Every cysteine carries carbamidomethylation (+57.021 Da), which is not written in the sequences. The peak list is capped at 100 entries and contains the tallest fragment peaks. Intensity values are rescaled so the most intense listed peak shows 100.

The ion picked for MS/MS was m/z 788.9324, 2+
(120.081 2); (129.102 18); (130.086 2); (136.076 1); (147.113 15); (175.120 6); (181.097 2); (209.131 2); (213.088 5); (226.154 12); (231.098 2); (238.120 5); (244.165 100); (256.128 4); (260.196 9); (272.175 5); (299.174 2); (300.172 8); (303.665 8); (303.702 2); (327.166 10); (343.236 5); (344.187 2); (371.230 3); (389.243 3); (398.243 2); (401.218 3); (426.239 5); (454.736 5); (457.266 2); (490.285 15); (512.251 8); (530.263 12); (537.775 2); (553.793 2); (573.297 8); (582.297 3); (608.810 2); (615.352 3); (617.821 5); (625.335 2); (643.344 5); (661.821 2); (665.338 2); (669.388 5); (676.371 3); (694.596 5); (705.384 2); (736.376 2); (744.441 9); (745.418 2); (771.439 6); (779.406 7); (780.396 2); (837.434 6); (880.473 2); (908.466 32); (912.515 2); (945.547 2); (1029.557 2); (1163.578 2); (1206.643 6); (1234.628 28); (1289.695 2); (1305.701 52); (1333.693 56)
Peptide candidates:
* TRMYITAAPTGAVPK | 0.99
Modifications: none
Formula: C70H117N19O20S
Mass error: +3.8 ppm
Share of listed intensity explained: 70%
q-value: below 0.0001
Assigned peaks: y1+ (147.113); y2+ (244.165); y3+ (343.236); y7+ (669.388); y10+ (912.515); b5+ (665.338); b7+ (837.434); b8+ (908.466); b8++ (454.736); b10++ (553.793); b11+ (1163.578); b11++ (582.297); b12+ (1234.628); b12++ (617.821); b13+ (1333.693); y1-H2O+ (129.102); y1-NH3+ (130.086); y2-H2O+ (226.154); b11-H2O++ (573.297); b12-H2O++ (608.810); a8+ (880.473); a13+ (1305.701); internal PTG-H2O (238.120); internal PTG (256.128); internal APTG (327.166); imm Y (136.076)

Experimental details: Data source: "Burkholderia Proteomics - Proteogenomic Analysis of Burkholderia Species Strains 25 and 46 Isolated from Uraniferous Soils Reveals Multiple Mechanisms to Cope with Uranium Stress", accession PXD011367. In terms of species, the sample is from Burkholderia sp. H5.7(2011). Proteins were subjected to digestion with trypsin. For these measurements the instrument was Q Exactive.